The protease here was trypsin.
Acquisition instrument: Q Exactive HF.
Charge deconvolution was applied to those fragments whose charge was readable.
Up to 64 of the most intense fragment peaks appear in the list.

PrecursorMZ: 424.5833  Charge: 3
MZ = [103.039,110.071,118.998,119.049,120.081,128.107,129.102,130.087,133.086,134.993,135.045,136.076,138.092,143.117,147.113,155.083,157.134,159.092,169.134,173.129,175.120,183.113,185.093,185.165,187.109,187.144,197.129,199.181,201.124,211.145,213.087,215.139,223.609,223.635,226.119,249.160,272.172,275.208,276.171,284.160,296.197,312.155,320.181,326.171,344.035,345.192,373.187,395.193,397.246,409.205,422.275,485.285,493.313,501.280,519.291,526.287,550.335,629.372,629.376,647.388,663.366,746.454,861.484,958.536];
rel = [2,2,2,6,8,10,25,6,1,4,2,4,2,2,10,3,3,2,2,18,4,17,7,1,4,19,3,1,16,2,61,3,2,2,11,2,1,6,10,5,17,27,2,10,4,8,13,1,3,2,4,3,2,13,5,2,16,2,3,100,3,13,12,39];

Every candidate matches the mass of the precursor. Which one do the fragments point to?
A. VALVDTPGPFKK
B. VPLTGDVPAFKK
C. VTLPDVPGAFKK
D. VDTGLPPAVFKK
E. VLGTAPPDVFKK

C fits best. b and y ions matched: 3 for A, 6 for B, 11 for C, 3 for D and 3 for E.

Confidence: 0.99
Labelled peaks:
m/z 147.113: y1
m/z 275.208: y2
m/z 422.275: y3
m/z 493.313: y4
m/z 550.335: y5
m/z 647.388: y6
m/z 746.454: y7
m/z 861.484: y8
m/z 958.536: y9
m/z 320.181: y9 3+
m/z 201.124: b2
m/z 526.287: b5
m/z 129.102: y1-H2O
m/z 130.087: y1-NH3
m/z 183.113: b2-H2O
m/z 296.197: b3-H2O
m/z 173.129: a2
m/z 155.083: int. PG
m/z 169.134: int. VP-CO
m/z 185.093: int. PD-CO
m/z 187.144: int. TL-CO
m/z 197.129: int. VP
m/z 211.145: int. LP
m/z 213.087: int. PD
m/z 215.139: int. TL
m/z 226.119: int. PGA
m/z 276.171: int. FK
m/z 312.155: int. PDV
m/z 326.171: int. LPD
m/z 373.187: int. PGAF
m/z 409.205: int. PDVP
m/z 501.280: int. PGAFK
m/z 120.081: immonium F